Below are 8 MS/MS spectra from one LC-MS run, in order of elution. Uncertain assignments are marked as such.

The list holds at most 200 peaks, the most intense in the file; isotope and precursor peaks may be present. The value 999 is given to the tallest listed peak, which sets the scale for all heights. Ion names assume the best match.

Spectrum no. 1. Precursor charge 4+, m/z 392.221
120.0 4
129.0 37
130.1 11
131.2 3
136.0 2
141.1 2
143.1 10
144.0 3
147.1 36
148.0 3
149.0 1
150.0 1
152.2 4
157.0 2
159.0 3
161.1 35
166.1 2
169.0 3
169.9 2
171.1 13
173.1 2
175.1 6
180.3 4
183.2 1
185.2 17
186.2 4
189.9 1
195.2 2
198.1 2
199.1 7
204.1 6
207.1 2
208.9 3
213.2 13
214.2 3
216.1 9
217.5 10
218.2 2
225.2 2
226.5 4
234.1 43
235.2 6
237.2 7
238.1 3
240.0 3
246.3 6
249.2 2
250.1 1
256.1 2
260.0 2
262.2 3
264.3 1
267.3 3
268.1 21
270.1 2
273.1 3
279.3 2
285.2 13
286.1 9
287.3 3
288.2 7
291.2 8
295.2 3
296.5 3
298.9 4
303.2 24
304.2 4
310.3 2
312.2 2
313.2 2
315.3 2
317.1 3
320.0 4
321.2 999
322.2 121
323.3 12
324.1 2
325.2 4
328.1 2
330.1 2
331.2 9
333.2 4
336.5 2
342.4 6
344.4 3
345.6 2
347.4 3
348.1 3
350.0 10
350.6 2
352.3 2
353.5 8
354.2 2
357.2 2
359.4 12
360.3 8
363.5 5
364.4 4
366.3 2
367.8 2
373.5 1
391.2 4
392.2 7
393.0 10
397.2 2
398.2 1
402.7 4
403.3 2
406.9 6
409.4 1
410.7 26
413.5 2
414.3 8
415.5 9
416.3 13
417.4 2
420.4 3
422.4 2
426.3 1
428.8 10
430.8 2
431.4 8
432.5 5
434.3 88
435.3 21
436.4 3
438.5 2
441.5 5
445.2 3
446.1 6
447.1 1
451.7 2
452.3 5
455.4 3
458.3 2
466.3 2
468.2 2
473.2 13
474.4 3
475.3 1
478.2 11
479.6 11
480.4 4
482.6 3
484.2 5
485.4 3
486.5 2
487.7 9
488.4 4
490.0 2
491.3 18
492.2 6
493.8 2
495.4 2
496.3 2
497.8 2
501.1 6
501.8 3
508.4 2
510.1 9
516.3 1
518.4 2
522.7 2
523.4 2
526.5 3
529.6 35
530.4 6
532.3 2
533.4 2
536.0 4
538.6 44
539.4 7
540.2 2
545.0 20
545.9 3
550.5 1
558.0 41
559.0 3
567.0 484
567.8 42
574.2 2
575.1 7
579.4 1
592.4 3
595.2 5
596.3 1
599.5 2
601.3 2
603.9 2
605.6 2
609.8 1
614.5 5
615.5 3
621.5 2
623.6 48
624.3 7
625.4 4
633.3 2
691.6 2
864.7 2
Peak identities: 147.1 -> y1; 234.1 -> y2; 321.2 -> y3; 161.1 -> y3²⁺; 434.3 -> y4; 538.6 -> b9²⁺; 567.0 -> b10²⁺; 623.6 -> b11²⁺; 129.0 -> y1-H2O; 303.2 -> y3-H2O; 558.0 -> b10-H2O²⁺; 435.3 -> y4 iso1
Proposed peptide: VLKQVH[Carbamidomethyl]PDTGISSK [30%] / VLK[Carbamidomethyl]QVHPDTGISSK [20%] / VLKQVHPD[Carbamidomethyl]TGISSK [10%] / [Carbamidomethyl]-VLKQVHPDTGISSK [10%]

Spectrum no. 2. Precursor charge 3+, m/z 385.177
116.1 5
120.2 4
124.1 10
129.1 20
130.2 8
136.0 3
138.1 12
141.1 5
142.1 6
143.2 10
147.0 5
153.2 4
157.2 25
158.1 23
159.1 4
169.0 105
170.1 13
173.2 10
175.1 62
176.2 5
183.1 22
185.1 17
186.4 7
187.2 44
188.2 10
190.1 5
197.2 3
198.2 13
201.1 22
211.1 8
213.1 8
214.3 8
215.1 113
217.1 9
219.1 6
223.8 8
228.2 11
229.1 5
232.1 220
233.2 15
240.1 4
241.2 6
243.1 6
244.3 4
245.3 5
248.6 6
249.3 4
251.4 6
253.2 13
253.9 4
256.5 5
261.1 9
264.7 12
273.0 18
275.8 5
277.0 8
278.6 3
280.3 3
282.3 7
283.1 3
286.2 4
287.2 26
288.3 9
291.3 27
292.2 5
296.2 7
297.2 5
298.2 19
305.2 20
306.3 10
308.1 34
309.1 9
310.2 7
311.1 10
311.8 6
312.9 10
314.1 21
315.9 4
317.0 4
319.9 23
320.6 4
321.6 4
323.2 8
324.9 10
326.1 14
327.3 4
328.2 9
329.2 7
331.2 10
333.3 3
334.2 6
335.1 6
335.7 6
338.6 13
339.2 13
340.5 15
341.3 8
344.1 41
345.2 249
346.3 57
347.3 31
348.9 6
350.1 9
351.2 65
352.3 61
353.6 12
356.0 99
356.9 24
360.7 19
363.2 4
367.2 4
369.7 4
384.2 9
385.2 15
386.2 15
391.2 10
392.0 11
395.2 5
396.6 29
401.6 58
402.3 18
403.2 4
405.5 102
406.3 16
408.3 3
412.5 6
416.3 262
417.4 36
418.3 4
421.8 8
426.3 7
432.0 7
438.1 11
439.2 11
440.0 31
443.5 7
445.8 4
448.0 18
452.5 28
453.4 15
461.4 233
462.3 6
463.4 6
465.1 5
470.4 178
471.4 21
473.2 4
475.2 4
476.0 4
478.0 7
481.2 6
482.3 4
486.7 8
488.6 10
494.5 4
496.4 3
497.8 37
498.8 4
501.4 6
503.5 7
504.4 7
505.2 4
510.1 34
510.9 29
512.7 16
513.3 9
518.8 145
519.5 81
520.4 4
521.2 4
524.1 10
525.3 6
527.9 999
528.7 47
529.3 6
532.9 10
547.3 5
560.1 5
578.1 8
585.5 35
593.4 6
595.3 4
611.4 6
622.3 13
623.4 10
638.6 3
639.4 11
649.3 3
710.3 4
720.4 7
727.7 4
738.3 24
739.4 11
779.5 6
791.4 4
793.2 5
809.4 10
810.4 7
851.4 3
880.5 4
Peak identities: 175.1 -> y1; 232.1 -> y2; 345.2 -> y3; 416.3 -> y4; 356.0 -> y7²⁺; 470.4 -> y9²⁺; 527.9 -> y10²⁺; 215.1 -> b2; 344.1 -> b3; 738.3 -> b7; 157.2 -> y1-H2O; 461.4 -> y9-H2O²⁺; 518.8 -> y10-H2O²⁺; 187.2 -> a2; 405.5 -> y8²⁺ or b8²⁺; 417.4 -> y4 iso1; 739.4 -> b7 iso1
Proposed peptide: VDEVGAEALGR with a calcium ion in place of two protons (+37.947 Da) (unlocalised) [90%]

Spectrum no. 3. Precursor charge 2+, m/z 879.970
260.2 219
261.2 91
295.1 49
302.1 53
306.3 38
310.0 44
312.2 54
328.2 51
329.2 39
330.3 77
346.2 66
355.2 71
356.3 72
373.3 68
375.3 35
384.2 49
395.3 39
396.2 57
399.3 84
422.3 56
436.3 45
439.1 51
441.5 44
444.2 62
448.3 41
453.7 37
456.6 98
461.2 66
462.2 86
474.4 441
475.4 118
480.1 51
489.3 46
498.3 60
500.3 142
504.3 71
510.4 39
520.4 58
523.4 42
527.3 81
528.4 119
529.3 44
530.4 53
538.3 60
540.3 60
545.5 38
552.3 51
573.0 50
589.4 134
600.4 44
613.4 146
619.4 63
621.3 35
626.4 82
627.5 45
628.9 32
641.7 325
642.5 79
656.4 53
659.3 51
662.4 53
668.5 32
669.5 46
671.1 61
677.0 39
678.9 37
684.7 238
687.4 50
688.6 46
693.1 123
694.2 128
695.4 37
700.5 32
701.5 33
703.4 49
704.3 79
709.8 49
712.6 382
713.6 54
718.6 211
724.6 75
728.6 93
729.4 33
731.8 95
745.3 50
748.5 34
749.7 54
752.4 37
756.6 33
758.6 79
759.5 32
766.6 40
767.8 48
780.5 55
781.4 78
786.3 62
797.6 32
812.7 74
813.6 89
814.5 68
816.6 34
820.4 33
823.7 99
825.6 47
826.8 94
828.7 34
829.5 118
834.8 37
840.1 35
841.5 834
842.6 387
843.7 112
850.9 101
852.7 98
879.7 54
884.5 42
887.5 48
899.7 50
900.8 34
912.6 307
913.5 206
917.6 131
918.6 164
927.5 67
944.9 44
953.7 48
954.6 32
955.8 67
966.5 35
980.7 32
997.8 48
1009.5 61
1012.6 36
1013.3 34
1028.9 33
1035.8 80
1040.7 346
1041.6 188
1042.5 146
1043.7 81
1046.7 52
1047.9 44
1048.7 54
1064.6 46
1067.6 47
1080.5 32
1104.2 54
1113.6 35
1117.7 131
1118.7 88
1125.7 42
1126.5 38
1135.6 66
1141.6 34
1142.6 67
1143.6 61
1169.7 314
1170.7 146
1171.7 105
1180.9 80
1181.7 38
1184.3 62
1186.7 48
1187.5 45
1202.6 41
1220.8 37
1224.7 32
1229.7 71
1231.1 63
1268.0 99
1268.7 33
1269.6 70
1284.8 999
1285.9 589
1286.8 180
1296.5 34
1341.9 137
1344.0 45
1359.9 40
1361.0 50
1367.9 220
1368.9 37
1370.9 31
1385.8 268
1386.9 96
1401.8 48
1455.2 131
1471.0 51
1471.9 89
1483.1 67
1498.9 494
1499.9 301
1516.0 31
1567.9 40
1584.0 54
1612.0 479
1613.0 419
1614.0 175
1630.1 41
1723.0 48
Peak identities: 260.2 -> y2; 474.4 -> y4; 589.4 -> y5; 718.6 -> y6; 917.6 -> y8; 1046.7 -> y9; 1117.7 -> y10; 1359.9 -> y12; 1516.0 -> y13; 399.3 -> b3; 528.4 -> b4; 641.7 -> b5; 712.6 -> b6; 841.5 -> b7; 912.6 -> b8; 1040.7 -> b9; 1169.7 -> b10; 1284.8 -> b11; 1385.8 -> b12; 1498.9 -> b13; 1612.0 -> b14; 701.5 -> y6-NH3; 829.5 -> y7-NH3; 1341.9 -> y12-H2O; 510.4 -> b4-H2O; 1367.9 -> b12-H2O; 813.6 -> a7; 475.4 -> y4 iso1; 529.3 -> b4 iso1; 642.5 -> b5 iso1; 713.6 -> b6 iso1; 842.6 -> b7 iso1; 913.5 -> b8 iso1; 1041.6 -> b9 iso1; 1118.7 -> y10 iso1; 1170.7 -> b10 iso1; 1285.9 -> b11 iso1; 1368.9 -> b12-H2O iso1; 1386.9 -> b12 iso1; 1499.9 -> b13 iso1; 1613.0 -> b14 iso1
Proposed peptide: IERELAEAQEDTILK at M+1 [99%]
Monoisotopic mass: 1756.9207 Da
Share of listed intensity explained: 50%
Bond coverage: 13 of 14
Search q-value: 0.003
Stretches of unproven order: I1-E2

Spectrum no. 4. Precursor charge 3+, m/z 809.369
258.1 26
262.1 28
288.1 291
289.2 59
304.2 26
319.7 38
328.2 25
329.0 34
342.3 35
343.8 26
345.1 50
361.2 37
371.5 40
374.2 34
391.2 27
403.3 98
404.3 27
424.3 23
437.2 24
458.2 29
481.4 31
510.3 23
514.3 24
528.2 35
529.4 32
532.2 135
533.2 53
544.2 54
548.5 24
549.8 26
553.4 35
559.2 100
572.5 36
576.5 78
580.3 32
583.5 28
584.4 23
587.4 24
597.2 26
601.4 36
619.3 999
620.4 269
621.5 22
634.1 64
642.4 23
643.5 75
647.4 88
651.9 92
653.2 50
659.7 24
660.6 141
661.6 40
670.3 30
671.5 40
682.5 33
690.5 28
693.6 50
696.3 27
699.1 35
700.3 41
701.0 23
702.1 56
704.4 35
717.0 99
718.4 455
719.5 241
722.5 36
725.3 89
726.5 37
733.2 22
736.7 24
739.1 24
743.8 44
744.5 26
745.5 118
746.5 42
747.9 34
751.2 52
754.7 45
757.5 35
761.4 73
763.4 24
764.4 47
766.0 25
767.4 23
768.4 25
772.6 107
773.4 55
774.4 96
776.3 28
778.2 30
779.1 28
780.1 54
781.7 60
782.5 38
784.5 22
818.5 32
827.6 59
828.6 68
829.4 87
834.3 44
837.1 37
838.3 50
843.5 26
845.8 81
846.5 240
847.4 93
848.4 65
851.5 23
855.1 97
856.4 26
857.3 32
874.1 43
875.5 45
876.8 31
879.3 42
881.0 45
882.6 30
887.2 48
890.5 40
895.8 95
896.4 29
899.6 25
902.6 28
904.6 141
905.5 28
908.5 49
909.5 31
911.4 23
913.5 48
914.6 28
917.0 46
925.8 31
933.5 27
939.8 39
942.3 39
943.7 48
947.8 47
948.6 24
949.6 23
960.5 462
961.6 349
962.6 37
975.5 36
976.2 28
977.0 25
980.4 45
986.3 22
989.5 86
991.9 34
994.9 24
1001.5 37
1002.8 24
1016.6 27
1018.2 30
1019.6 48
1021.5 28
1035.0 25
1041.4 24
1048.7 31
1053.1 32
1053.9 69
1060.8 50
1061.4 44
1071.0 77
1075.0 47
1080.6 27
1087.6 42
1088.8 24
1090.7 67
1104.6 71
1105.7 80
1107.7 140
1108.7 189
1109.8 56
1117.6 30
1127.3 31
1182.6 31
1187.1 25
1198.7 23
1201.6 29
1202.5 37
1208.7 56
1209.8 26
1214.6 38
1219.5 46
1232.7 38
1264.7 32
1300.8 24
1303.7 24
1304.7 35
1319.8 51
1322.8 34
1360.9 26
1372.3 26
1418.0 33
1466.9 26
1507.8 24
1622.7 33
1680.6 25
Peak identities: 288.1 -> y2; 403.3 -> y3; 532.2 -> y4; 619.3 -> y5; 718.4 -> y6; 846.5 -> y7; 960.5 -> y8; 1107.7 -> y9; 391.2 -> b4; 647.4 -> b6; 761.4 -> b7; 875.5 -> b8; 989.5 -> b9; 660.6 -> b12²⁺; 855.1 -> b15²⁺; 904.6 -> b16²⁺; 829.4 -> y7-NH3; 559.2 -> b5-NH3; 845.8 -> b15-H2O²⁺; 725.3 -> b13-H2O²⁺ or b13-NH3²⁺; 895.8 -> b16-H2O²⁺ or b16-NH3²⁺; 404.3 -> y3 iso1; 533.2 -> y4 iso1; 620.4 -> y5 iso1; 847.4 -> y7 iso1; 961.6 -> y8 iso1
Proposed peptide: GDFAK[Carbamidomethyl]ANNNDNTFNQVSEDLR [60%] / [Carbamidomethyl]-GDFAKANNNDNTFNQVSEDLR [10%]

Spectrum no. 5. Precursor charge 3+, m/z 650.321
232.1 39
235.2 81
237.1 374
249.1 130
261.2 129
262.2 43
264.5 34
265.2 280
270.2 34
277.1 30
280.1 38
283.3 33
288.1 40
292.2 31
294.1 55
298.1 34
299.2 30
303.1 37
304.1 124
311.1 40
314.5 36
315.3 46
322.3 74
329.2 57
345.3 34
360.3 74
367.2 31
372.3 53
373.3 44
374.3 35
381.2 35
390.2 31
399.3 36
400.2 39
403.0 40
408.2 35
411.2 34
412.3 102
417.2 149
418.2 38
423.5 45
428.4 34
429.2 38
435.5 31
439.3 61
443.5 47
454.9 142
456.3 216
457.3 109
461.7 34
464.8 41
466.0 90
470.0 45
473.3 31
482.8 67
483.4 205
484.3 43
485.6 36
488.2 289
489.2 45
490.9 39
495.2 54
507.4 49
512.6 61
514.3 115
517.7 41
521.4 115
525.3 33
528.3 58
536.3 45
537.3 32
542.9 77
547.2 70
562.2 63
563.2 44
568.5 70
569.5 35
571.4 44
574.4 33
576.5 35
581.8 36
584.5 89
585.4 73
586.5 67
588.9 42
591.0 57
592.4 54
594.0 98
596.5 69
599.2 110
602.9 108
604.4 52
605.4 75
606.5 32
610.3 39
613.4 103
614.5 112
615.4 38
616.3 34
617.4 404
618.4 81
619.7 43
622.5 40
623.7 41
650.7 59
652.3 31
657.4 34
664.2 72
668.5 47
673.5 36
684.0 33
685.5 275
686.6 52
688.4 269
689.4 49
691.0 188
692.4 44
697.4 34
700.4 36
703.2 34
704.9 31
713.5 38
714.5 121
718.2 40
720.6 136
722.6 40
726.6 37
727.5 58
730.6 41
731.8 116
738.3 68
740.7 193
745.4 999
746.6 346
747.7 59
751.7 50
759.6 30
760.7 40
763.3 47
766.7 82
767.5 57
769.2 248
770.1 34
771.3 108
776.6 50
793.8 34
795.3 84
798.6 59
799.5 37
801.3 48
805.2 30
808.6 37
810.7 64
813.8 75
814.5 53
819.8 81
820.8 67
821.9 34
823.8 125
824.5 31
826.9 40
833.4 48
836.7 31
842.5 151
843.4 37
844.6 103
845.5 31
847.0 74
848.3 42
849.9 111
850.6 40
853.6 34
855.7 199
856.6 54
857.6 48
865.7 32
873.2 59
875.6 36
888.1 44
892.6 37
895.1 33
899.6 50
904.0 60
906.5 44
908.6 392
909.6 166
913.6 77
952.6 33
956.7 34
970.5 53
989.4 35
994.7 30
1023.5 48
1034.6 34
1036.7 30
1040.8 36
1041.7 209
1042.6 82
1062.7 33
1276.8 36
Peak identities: 304.1 -> y2; 417.2 -> y3; 488.2 -> y4; 617.4 -> y5; 688.4 -> y6; 745.4 -> y7; 908.6 -> y8; 454.9 -> y8²⁺; 329.2 -> b3; 514.3 -> b5; 613.4 -> b6; 842.5 -> b9; 913.6 -> b10; 970.5 -> b11; 1041.7 -> b12; 521.4 -> b12²⁺; 731.8 -> b16²⁺; 823.8 -> b18²⁺; 594.0 -> b13-H2O²⁺; 602.9 -> b13²⁺ or y12-H2O²⁺; 418.2 -> y3 iso1; 489.2 -> y4 iso1; 618.4 -> y5 iso1; 689.4 -> y6 iso1; 746.6 -> y7 iso1; 843.4 -> b9 iso1; 909.6 -> y8 iso1; 1042.6 -> b12 iso1
Proposed peptide: AAWGKVGGN[Deamidated]AGAYGAEALER [90%]
Monoisotopic mass: 1947.9439 Da
Share of listed intensity explained: 32%
Bond coverage: 13 of 19
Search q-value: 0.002
Stretches of unproven order: A1-W3, G4-K5, G7-N9, E19-R20

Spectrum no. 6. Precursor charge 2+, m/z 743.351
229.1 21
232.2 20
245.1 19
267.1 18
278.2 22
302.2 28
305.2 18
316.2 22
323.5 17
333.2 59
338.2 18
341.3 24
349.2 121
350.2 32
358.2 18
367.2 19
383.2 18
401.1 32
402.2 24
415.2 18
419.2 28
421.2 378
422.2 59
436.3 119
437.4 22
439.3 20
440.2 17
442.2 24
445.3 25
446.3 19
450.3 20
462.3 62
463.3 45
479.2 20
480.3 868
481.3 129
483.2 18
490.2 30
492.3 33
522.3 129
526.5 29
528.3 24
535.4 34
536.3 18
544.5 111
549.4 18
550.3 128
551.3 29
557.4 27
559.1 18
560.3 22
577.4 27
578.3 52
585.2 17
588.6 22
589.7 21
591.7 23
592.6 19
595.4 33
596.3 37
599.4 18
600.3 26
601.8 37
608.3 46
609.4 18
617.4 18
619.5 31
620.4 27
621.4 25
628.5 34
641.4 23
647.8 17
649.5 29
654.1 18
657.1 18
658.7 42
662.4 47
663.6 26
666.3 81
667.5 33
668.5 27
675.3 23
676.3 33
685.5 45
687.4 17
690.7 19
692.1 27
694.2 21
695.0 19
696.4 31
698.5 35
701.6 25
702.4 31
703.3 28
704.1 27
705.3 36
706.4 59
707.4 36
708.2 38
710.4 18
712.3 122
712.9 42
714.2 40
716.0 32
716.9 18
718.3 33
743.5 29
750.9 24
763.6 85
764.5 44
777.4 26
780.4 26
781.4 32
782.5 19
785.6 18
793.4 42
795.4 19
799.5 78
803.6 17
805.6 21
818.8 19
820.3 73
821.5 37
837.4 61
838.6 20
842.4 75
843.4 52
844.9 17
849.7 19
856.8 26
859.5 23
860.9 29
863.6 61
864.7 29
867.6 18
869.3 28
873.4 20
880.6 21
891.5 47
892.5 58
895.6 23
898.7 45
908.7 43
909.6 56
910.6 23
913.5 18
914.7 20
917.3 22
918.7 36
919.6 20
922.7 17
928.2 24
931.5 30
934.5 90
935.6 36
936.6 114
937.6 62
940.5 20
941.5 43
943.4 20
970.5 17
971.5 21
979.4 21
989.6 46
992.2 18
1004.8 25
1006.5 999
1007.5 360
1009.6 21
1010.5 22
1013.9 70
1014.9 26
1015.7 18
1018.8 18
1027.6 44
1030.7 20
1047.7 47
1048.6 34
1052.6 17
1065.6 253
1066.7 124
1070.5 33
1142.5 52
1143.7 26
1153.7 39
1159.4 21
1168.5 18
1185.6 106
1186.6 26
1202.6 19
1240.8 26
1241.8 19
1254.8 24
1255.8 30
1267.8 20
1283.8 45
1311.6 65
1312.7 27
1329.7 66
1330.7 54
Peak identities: 232.2 -> y2; 333.2 -> y3; 480.3 -> y4; 595.4 -> y5; 837.4 -> y7; 936.6 -> y8; 1065.6 -> y9; 421.2 -> b4; 550.3 -> b5; 763.6 -> b7; 891.5 -> b8; 1006.5 -> b9; 1311.6 -> b12; 316.2 -> y3-NH3; 462.3 -> y4-H2O; 577.4 -> y5-H2O; 578.3 -> y5-NH3; 705.3 -> y6-H2O; 1185.6 -> y10-NH3; 522.3 -> a5; 422.2 -> b4 iso1; 481.3 -> y4 iso1; 551.3 -> b5 iso1; 764.5 -> b7 iso1; 838.6 -> y7 iso1; 937.6 -> y8 iso1; 1007.5 -> b9 iso1; 1066.7 -> y9 iso1; 1186.6 -> y10-NH3 iso1; 1312.7 -> b12 iso1
Proposed peptide: GLIDEVNQDFTGR and a sodium ion in place of a proton (+21.982 Da), position not fixed by the fragments [90%]

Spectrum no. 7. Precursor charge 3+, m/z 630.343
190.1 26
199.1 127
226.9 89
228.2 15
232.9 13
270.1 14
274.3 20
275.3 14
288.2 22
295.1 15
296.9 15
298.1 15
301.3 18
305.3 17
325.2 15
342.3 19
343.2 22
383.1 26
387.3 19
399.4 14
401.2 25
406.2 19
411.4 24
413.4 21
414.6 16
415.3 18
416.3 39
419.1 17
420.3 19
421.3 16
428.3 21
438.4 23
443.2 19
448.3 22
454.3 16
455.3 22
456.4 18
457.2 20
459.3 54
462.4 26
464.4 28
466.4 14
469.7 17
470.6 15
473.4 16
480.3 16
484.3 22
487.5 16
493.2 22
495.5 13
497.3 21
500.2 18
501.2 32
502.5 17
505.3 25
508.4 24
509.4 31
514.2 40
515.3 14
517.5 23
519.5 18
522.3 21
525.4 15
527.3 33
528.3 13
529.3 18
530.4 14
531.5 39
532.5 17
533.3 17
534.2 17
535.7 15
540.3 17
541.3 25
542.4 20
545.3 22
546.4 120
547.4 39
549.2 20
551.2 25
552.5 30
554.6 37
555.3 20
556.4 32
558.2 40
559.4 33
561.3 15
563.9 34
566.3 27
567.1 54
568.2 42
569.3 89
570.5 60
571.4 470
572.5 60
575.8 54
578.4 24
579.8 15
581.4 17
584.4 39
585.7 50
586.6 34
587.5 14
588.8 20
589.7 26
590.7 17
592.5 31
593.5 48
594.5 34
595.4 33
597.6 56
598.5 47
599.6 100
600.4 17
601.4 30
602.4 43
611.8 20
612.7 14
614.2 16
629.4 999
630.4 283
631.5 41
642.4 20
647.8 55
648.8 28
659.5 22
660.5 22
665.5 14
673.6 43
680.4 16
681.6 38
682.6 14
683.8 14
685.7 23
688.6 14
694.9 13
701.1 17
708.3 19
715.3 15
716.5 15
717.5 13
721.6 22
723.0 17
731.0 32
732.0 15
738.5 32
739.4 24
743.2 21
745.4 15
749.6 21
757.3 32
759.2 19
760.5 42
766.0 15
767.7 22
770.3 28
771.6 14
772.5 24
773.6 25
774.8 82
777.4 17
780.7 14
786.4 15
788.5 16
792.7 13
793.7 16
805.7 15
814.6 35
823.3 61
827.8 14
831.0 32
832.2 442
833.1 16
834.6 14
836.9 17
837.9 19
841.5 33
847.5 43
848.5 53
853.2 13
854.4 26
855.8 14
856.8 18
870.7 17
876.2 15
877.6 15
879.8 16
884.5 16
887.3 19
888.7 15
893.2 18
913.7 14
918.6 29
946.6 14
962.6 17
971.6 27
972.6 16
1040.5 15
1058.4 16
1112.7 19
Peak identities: 459.3 -> y3; 546.4 -> y4; 760.5 -> y6; 847.5 -> y7; 918.6 -> y8; 567.1 -> y10²⁺; 774.8 -> y13²⁺; 832.2 -> y14²⁺; 757.3 -> b6; 971.6 -> b8; 199.1 -> a2; 547.4 -> y4 iso1; 972.6 -> b8 iso1
Proposed peptide: LLDNWDTLASTLSK[Carbamidomethyl]VR [70%]

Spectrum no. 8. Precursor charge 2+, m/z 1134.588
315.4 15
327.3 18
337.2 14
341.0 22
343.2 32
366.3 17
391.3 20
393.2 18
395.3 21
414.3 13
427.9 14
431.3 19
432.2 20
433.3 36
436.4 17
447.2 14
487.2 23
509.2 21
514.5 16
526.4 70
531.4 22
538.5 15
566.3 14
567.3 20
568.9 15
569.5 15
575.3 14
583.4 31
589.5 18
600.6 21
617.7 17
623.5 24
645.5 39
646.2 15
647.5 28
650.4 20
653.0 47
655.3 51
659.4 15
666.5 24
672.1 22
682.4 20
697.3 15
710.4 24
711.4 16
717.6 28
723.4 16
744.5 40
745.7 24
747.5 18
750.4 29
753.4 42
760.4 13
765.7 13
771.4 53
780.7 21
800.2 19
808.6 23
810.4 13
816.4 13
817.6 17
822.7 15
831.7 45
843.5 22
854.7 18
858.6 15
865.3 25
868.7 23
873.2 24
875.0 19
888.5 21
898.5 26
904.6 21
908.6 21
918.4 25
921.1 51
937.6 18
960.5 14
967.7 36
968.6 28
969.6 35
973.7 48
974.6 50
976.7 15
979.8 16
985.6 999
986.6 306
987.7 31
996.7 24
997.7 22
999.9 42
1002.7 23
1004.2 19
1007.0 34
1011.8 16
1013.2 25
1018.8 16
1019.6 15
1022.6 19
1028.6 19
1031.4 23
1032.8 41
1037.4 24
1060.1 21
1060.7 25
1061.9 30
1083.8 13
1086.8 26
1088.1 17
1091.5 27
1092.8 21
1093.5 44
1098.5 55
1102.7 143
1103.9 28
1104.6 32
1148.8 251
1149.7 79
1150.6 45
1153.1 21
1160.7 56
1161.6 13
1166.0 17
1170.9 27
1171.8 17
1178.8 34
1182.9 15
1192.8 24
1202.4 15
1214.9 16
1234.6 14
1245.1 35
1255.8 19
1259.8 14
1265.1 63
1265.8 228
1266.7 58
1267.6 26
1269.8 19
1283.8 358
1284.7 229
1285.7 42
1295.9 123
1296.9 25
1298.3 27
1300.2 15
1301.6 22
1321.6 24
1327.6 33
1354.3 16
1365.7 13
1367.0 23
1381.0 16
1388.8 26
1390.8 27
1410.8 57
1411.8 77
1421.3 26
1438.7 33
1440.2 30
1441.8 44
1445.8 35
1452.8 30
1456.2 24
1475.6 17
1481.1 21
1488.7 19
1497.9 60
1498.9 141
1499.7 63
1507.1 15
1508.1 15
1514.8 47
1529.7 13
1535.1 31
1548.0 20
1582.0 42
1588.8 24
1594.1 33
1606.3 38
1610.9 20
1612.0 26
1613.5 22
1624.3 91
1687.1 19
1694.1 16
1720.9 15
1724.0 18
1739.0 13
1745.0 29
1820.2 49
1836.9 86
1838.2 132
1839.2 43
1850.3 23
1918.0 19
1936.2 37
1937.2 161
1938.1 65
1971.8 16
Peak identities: nothing assigned
Proposed peptide: not identified

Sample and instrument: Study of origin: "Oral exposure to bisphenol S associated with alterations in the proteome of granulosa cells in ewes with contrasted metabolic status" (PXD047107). The sample was obtained from Ovis aries. Granulosa cells lysed in SDS buffer; 50 µg protein run on SDS-PAGE, cut into 4 strips, in-gel reduced, alkylated, trypsin digested, C18 cleaned; nanoLC (C18, 90 min gradient) on LTQ Orbitrap Velos Pro, positive DDA top-20 CID. Experimental condition: strain: Ile-de-France; material: granulosa cells from preovulatory follicles; fraction: gel band 4. Cleavage enzyme: trypsin. Data acquired on LTQ Orbitrap Velos. Low-resolution MS/MS; allow 0.5 m/z on fragment masses.